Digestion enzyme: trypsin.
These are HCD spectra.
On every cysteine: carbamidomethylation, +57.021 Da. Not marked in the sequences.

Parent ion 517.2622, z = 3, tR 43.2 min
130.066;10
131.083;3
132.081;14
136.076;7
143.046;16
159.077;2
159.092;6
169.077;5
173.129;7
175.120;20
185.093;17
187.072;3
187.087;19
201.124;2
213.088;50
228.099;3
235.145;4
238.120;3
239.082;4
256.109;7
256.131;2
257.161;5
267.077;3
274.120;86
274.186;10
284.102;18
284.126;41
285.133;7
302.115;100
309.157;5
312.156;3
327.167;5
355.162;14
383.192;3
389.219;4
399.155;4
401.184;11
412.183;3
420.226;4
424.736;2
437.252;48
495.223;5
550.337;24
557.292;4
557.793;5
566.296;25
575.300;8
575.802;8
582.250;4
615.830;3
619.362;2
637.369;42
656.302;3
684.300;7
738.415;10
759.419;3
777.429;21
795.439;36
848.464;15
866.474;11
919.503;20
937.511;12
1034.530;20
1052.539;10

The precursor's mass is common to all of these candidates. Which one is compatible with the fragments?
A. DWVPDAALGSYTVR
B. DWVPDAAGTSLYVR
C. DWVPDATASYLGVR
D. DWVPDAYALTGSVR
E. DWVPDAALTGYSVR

B
Counting the matched b and y ions gives 10 for A, 14 for B, 9 for C, 9 for D and 10 for E.

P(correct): 99%
Identified fragments: 131.083: int(GT-28), 136.076: imm(Y), 159.077: int(GT), 159.092: imm(W), 173.129: int(SL-28), 175.120: y1, 185.093: int(PD-28), 187.072: int(DA), 201.124: int(SL), 213.088: int(PD), 257.161: y2-17, 274.120: a2, 274.186: y2, 284.102: b2-18, 284.126: int(PDA), 302.115: b2, 312.156: int(VPD), 355.162: int(PDAA), 383.192: int(VPDA), 389.219: y7-18^2, 401.184: b3, 412.183: int(PDAAG), 420.226: y3-17, 424.736: y8-18^2, 437.252: y3, 550.337: y4, 566.296: y11-18^2, 575.300: y11^2, 575.802: y11^2 M+1, 615.830: y12-18^2, 619.362: y5-18, 637.369: y5, 656.302: a6, 684.300: b6, 738.415: y6, 777.429: y7-18, 795.439: y7, 848.464: y8-18, 866.474: y8, 919.503: y9-18, 937.511: y9, 1034.530: y10-18, 1052.539: y10